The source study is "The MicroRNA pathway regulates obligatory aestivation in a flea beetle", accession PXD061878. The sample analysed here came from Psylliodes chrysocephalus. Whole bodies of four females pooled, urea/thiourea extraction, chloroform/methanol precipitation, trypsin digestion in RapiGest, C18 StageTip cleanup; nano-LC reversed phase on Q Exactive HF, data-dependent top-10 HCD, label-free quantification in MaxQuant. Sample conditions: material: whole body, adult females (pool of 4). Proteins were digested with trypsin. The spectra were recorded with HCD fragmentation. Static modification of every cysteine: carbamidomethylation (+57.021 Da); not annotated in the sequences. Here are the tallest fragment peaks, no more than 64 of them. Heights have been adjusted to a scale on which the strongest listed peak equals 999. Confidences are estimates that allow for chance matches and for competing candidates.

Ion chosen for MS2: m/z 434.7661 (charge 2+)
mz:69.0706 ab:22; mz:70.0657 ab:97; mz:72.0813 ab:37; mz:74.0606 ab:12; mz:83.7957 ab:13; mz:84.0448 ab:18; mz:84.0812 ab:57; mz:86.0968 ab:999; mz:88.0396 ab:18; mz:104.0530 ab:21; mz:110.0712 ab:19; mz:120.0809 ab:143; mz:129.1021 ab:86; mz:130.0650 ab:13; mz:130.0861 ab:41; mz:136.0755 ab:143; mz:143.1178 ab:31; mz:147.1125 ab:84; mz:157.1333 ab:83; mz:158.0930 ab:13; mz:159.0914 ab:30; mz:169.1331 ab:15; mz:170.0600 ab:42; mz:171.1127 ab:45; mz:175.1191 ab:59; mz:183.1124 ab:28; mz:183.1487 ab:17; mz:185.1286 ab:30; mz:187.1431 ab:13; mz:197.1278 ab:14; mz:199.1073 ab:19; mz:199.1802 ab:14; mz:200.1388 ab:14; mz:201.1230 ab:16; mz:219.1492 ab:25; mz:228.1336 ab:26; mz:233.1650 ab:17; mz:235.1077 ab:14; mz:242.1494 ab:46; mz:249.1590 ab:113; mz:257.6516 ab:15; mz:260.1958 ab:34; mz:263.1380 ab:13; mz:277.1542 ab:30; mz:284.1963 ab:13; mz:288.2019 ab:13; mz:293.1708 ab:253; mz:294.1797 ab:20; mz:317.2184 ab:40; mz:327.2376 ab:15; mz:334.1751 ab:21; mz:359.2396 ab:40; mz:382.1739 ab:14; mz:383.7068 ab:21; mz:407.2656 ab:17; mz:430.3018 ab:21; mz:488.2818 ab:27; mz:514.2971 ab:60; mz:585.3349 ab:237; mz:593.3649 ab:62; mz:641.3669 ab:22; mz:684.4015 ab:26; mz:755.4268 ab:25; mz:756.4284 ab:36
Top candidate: LGIPEALR - 99%
Mods: none | Elemental formula: C39H69N11O11 | Calculated mass: 867.5178 Da | Mass error: -0.2 ppm | Matched intensity: 54% | Bonds covered: 6 of 7 | Measured neutral mass: 867.518 Da
Peak annotations:
mz:69.0706 ab:22 (unknown); mz:70.0657 ab:97 (P immonium); mz:72.0813 ab:37 (unknown); mz:74.0606 ab:12 (unknown); mz:83.7957 ab:13 (unknown); mz:84.0448 ab:18 (E-18 immonium); mz:84.0812 ab:57 (unknown); mz:86.0968 ab:999 (L/I immonium); mz:88.0396 ab:18 (unknown); mz:104.0530 ab:21 (unknown); mz:110.0712 ab:19 (unknown); mz:120.0809 ab:143 (unknown); mz:129.1021 ab:86 (unknown); mz:130.0650 ab:13 (unknown); mz:130.0861 ab:41 (unknown); mz:136.0755 ab:143 (unknown); mz:143.1178 ab:31 (a2); mz:147.1125 ab:84 (unknown); mz:157.1333 ab:83 (int. AL-28); mz:158.0930 ab:13 (y1-17); mz:159.0914 ab:30 (unknown); mz:169.1331 ab:15 (unknown); mz:170.0600 ab:42 (unknown); mz:171.1127 ab:45 (b2); mz:175.1191 ab:59 (y1); mz:183.1124 ab:28 (unknown); mz:183.1487 ab:17 (unknown); mz:185.1286 ab:30 (int. AL); mz:187.1431 ab:13 (unknown); mz:197.1278 ab:14 (unknown); mz:199.1073 ab:19 (unknown); mz:199.1802 ab:14 (unknown); mz:200.1388 ab:14 (unknown); mz:201.1230 ab:16 (unknown); mz:219.1492 ab:25 (unknown); mz:228.1336 ab:26 (unknown); mz:233.1650 ab:17 (unknown); mz:235.1077 ab:14 (unknown); mz:242.1494 ab:46 (unknown); mz:249.1590 ab:113 (unknown); mz:257.6516 ab:15 (unknown); mz:260.1958 ab:34 (unknown); mz:263.1380 ab:13 (unknown); mz:277.1542 ab:30 (unknown); mz:284.1963 ab:13 (b3); mz:288.2019 ab:13 (y2); mz:293.1708 ab:253 (y5(2+)); mz:294.1797 ab:20 (unknown); mz:317.2184 ab:40 (unknown); mz:327.2376 ab:15 (unknown); mz:334.1751 ab:21 (unknown); mz:359.2396 ab:40 (y3); mz:382.1739 ab:14 (unknown); mz:383.7068 ab:21 (unknown); mz:407.2656 ab:17 (unknown); mz:430.3018 ab:21 (unknown); mz:488.2818 ab:27 (y4); mz:514.2971 ab:60 (unknown); mz:585.3349 ab:237 (y5); mz:593.3649 ab:62 (unknown); mz:641.3669 ab:22 (unknown); mz:684.4015 ab:26 (unknown); mz:755.4268 ab:25 (unknown); mz:756.4284 ab:36 (unknown)